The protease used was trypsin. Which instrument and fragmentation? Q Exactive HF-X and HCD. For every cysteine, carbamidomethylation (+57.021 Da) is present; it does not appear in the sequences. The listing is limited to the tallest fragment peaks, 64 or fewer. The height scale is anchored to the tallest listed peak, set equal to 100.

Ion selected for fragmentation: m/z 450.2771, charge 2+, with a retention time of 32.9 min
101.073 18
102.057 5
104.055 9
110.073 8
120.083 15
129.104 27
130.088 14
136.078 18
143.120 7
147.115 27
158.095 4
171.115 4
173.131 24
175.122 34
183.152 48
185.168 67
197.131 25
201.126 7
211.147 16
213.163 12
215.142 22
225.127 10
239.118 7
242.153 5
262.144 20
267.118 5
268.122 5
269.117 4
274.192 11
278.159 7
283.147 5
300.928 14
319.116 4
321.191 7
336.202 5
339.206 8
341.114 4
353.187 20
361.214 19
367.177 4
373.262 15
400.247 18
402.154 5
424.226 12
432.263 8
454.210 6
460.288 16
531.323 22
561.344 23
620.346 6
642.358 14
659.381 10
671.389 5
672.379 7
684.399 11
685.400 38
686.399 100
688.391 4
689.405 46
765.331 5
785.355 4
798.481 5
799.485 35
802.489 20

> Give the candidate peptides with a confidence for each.
PLQTTIAR - very strong

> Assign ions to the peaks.
101.073 -> immonium Q | 158.095 -> y1-NH3 | 175.122 -> y1 | 183.152 -> a2 | 211.147 -> b2 | 336.202 -> y6-H2O++ | 339.206 -> b3 | 561.344 -> y5 | 671.389 -> y6-H2O | 672.379 -> y6-NH3 | 689.405 -> y6 | 802.489 -> y7

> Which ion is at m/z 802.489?
The m/z 802.489 peak is y7, meaning the last 7 residues (LQTTIAR), charge 1+.

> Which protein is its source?
Segregation and condensation protein A (scpA, A0A1D2KAI0, Brochothrix thermosphacta), residues 168 to 175.

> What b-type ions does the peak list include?
b2 and b3.